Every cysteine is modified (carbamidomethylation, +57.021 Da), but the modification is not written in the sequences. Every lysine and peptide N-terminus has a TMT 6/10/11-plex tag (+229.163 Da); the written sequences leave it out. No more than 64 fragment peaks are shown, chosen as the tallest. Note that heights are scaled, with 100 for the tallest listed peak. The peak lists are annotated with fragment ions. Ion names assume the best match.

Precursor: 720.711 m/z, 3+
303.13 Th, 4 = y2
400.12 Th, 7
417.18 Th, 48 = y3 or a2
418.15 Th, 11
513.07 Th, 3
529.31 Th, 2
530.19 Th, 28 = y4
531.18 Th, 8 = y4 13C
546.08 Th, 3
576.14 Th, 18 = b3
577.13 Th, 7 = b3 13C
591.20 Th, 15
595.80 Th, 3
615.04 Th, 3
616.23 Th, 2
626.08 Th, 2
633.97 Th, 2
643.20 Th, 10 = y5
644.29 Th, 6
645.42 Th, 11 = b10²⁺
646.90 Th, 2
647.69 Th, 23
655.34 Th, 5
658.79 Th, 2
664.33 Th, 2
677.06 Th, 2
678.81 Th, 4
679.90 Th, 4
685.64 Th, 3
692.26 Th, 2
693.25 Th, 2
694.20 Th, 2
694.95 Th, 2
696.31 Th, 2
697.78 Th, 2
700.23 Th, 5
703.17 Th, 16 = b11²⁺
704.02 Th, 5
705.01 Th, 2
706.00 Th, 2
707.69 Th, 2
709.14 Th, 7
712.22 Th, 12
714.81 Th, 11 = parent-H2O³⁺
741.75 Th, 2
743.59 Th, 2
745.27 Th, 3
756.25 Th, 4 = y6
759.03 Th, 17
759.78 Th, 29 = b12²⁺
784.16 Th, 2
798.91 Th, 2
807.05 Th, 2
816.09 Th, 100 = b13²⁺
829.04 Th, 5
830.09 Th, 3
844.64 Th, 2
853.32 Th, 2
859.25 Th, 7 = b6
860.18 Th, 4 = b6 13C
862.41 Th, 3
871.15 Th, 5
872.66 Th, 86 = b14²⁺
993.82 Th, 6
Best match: NTMPSVSEDVDLLLNQR
Certainty: secure
Alternatives: nothing close
Modifications: only the fixed ones
Monoisotopic mass: 2159.1095 Da
Matched intensity: 65%
Protein match: Myocyte-specific enhancer factor 2C (Mef2c, Q8CFN5)
Species: Mus musculus
Stretches of unproven order: N1-M3, P4-V6, S7-V10, Q16-R17

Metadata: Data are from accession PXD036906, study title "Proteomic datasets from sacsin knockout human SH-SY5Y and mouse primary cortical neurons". The sample analysed here came from Mus musculus. Proteolysis: trypsin. Fragmented using CID. MS2 resolution: low (0.5 m/z tolerance).